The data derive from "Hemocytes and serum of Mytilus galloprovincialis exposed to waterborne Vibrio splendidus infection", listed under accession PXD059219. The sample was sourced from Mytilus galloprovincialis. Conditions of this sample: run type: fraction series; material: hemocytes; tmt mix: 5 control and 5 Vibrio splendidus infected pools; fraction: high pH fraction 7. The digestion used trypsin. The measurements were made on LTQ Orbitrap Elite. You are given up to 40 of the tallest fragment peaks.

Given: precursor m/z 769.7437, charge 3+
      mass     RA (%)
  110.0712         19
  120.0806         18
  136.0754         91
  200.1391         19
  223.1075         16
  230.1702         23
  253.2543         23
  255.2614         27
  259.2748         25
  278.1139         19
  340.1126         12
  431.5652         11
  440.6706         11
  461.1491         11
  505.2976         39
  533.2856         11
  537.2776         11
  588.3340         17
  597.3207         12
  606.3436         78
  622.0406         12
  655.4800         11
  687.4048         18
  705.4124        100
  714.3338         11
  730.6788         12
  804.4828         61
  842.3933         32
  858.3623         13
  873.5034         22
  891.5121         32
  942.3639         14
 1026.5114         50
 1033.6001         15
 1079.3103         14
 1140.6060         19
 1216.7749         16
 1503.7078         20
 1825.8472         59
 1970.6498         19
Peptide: (tmt)-QFTVVSYNILAQC(cam)HLER (confidence 99%)
PTMs: a TMT 6/10/11-plex tag on the N-terminus and carbamidomethylation on C13
Chemical formula: C100[13C]4H164N27[15N]O29S
Monoisotopic mass: 2306.2044 Da
Backbone bonds with an ion: 8 of 16
Protein: Endonuclease/exonuclease/phosphatase domain-containing protein (MGAL_10B017030, A0A8B6C964)
Measured neutral mass: 2306.209 Da
Annotated peaks: H immonium at 110.0712 | F immonium at 120.0806 | Y immonium at 136.0754 | cleaved tag at 230.1702 | int(YN) at 278.1139 | b2 at 505.2976 | y4-NH3 at 537.2776 | b3-H2O at 588.3340 | b3 at 606.3436 | b4-H2O at 687.4048 | b4 at 705.4124 | y5 at 714.3338 | b5 at 804.4828 | y6 at 842.3933 | b6-H2O at 873.5034 | b6 at 891.5121 | y8 at 1026.5114